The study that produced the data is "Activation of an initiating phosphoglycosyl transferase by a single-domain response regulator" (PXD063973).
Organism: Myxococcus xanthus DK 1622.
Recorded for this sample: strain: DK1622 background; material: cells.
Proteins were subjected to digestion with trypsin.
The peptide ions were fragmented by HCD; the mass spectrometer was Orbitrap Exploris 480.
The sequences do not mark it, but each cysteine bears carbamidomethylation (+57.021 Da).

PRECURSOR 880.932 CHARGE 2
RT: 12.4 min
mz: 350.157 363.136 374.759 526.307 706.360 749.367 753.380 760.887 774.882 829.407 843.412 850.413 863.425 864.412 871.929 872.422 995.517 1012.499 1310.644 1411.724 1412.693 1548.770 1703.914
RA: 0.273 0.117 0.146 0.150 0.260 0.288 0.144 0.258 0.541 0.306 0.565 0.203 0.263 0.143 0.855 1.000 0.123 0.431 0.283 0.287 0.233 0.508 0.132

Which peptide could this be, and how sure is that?
RQLQHYADALNTHHG (confident, 99%)

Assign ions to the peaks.
350.157 is y3 +HHG, 749.367 is y7, 864.412 is y8 +D, 526.307 is b4, 1012.499 is b8, 1310.644 is b11 +ALN, 1411.724 is b12 +T, 706.360 is b12²⁺, 1548.770 is b13 +H, 774.882 is b13²⁺, 843.412 is b14²⁺ +H, 871.929 is precursor-H2O²⁺, 872.422 is precursor-NH3²⁺

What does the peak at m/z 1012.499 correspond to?
For m/z 1012.499, the assignment is b8: the first 8 residues (RQLQHYAD), charge 1+.